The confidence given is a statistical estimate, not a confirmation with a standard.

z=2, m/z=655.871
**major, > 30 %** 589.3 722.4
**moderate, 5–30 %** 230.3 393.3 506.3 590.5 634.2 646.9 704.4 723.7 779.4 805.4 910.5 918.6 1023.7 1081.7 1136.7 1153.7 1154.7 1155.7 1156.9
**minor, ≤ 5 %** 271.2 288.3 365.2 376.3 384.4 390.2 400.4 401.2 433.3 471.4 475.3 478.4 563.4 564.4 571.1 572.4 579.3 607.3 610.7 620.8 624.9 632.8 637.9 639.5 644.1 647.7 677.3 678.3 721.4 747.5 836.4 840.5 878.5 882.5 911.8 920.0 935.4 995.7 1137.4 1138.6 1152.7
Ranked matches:
  (tmt)-YLTDGMLLR: 0.99
PTMs: a TMT 6/10/11-plex tag on the N-terminus
Chemical formula: C56[13C]4H100N13[15N]O16S
Monoisotopic mass: 1309.7267 Da
Cleavages seen: 8 of 8
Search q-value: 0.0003
Measured neutral mass: 1309.727 Da
Residues the ladder does not order: none
Fragment assignments: 589.3 -> y5; 805.4 -> y7; 918.6 -> y8; 393.3 -> b1; 506.3 -> b2; 607.3 -> b3; 722.4 -> b4; 779.4 -> b5; 910.5 -> b6; 1023.7 -> b7; 1136.7 -> b8; 271.2 -> y2-NH3; 365.2 -> a1; 478.4 -> a2; 882.5 -> a6; 646.9 -> precursor-H2O^2; 590.5 -> y5 M+1

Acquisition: Biological source: Paratrimastix pyriformis. The sample: material: cells; tmt channels: differential centrifugation subcellular fractions (LOPIT). Enzymatic digestion was performed using trypsin. Setup: Orbitrap Fusion, CID. MS2 resolution: low (0.5 m/z tolerance).